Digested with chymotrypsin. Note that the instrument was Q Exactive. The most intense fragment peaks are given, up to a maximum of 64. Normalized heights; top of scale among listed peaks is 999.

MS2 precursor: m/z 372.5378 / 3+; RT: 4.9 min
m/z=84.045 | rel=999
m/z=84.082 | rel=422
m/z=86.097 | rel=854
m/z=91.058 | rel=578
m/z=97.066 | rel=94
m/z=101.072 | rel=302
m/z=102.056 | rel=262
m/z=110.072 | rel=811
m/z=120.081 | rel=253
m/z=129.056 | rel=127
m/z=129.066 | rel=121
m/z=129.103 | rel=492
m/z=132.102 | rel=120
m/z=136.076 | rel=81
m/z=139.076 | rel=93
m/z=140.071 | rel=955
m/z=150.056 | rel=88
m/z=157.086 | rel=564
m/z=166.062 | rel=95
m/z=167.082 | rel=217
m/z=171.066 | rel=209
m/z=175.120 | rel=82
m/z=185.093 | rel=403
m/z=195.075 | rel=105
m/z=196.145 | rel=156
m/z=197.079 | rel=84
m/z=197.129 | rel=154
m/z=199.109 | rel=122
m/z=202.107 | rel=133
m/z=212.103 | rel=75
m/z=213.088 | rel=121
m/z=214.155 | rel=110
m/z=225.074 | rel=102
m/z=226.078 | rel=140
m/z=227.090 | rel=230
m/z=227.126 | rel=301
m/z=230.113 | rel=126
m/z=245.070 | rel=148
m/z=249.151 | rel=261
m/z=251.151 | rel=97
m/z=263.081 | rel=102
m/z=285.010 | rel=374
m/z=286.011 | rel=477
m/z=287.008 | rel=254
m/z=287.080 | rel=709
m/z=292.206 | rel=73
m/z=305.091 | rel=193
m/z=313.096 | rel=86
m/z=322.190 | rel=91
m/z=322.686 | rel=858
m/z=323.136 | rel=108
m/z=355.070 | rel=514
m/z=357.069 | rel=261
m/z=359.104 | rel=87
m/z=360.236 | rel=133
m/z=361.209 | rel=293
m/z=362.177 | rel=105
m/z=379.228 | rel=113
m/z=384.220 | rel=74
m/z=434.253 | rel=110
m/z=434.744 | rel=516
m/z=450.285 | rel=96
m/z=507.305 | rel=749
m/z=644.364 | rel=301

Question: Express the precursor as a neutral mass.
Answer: That works out to 1114.592 Da: (m/z − 1.00728) × 3.

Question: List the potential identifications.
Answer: ETQIHGKRF
Estimated probability: 0.99
Also possible: none

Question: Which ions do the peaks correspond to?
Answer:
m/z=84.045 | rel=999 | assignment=immonium E-18
m/z=84.082 | rel=422 | assignment=immonium K-17
m/z=86.097 | rel=854 | assignment=immonium L/I
m/z=91.058 | rel=578 | assignment=?
m/z=97.066 | rel=94 | assignment=?
m/z=101.072 | rel=302 | assignment=immonium Q
m/z=102.056 | rel=262 | assignment=a1
m/z=110.072 | rel=811 | assignment=immonium H
m/z=120.081 | rel=253 | assignment=immonium F
m/z=129.056 | rel=127 | assignment=?
m/z=129.066 | rel=121 | assignment=?
m/z=129.103 | rel=492 | assignment=?
m/z=132.102 | rel=120 | assignment=?
m/z=136.076 | rel=81 | assignment=?
m/z=139.076 | rel=93 | assignment=?
m/z=140.071 | rel=955 | assignment=?
m/z=150.056 | rel=88 | assignment=?
m/z=157.086 | rel=564 | assignment=?
m/z=166.062 | rel=95 | assignment=?
m/z=167.082 | rel=217 | assignment=?
m/z=171.066 | rel=209 | assignment=?
m/z=175.120 | rel=82 | assignment=?
m/z=185.093 | rel=403 | assignment=?
m/z=195.075 | rel=105 | assignment=?
m/z=196.145 | rel=156 | assignment=?
m/z=197.079 | rel=84 | assignment=?
m/z=197.129 | rel=154 | assignment=?
m/z=199.109 | rel=122 | assignment=?
m/z=202.107 | rel=133 | assignment=?
m/z=212.103 | rel=75 | assignment=?
m/z=213.088 | rel=121 | assignment=b2-18
m/z=214.155 | rel=110 | assignment=?
m/z=225.074 | rel=102 | assignment=?
m/z=226.078 | rel=140 | assignment=?
m/z=227.090 | rel=230 | assignment=?
m/z=227.126 | rel=301 | assignment=?
m/z=230.113 | rel=126 | assignment=?
m/z=245.070 | rel=148 | assignment=?
m/z=249.151 | rel=261 | assignment=?
m/z=251.151 | rel=97 | assignment=?
m/z=263.081 | rel=102 | assignment=?
m/z=285.010 | rel=374 | assignment=?
m/z=286.011 | rel=477 | assignment=?
m/z=287.008 | rel=254 | assignment=?
m/z=287.080 | rel=709 | assignment=?
m/z=292.206 | rel=73 | assignment=?
m/z=305.091 | rel=193 | assignment=?
m/z=313.096 | rel=86 | assignment=?
m/z=322.190 | rel=91 | assignment=y2
m/z=322.686 | rel=858 | assignment=y5^2
m/z=323.136 | rel=108 | assignment=?
m/z=355.070 | rel=514 | assignment=?
m/z=357.069 | rel=261 | assignment=?
m/z=359.104 | rel=87 | assignment=?
m/z=360.236 | rel=133 | assignment=?
m/z=361.209 | rel=293 | assignment=?
m/z=362.177 | rel=105 | assignment=?
m/z=379.228 | rel=113 | assignment=y6^2
m/z=384.220 | rel=74 | assignment=?
m/z=434.253 | rel=110 | assignment=?
m/z=434.744 | rel=516 | assignment=y7-17^2
m/z=450.285 | rel=96 | assignment=y3
m/z=507.305 | rel=749 | assignment=y4
m/z=644.364 | rel=301 | assignment=y5

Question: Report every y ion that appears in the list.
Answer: y2, y3, y4, y5 and y6.

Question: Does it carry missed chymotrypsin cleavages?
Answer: No site was missed.